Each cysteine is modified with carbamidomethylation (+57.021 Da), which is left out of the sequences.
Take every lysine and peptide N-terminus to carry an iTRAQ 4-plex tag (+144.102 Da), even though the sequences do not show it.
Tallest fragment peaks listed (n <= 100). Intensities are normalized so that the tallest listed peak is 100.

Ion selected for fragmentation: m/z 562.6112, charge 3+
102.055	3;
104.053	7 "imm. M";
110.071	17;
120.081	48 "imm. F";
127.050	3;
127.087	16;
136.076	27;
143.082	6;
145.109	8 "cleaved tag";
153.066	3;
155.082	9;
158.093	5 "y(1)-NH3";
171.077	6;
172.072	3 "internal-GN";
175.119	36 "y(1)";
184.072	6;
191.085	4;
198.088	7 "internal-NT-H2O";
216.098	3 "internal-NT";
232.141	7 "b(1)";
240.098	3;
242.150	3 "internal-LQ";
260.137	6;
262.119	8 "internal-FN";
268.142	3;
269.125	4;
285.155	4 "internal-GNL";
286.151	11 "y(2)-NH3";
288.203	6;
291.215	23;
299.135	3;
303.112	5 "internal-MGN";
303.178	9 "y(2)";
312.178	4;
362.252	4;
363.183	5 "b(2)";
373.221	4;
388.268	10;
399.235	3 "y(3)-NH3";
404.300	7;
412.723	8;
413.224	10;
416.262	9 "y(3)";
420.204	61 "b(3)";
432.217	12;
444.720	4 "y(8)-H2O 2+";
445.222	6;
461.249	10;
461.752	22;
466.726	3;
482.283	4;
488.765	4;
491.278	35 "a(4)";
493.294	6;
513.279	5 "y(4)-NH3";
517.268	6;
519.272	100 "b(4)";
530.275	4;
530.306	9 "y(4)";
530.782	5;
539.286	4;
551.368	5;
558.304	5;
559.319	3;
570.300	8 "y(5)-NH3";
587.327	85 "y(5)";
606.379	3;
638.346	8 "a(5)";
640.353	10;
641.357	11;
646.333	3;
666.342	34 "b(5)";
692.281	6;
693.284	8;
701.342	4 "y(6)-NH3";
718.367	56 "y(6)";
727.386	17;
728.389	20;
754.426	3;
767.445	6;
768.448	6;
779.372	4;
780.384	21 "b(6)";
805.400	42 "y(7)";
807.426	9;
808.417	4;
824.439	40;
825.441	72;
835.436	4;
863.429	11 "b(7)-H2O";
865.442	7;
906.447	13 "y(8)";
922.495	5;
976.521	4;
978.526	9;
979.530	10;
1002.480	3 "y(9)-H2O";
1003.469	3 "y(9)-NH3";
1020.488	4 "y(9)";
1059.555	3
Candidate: SMGVFNTSMGNLQR [very strong]
Formula: C67[13C]3H116N21[15N]O22S2; Calculated mass: 1684.8147 Da; Mass error: -1.7 ppm; Cleavages seen: 13 of 13; Protein match: Golgi-associated RAB2B interactor protein 3 (Garin3, Q5STT6); Position in protein: 24-37; Protein's organism: Mus musculus; Order taken from the database: none

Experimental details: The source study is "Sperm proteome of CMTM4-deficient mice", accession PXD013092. The biological material was derived from Mus musculus. Recorded for this sample: material: sperm; itraq mix: Cmtm4 knockout and wild type. The protease used was trypsin. Acquisition was done on Q Exactive.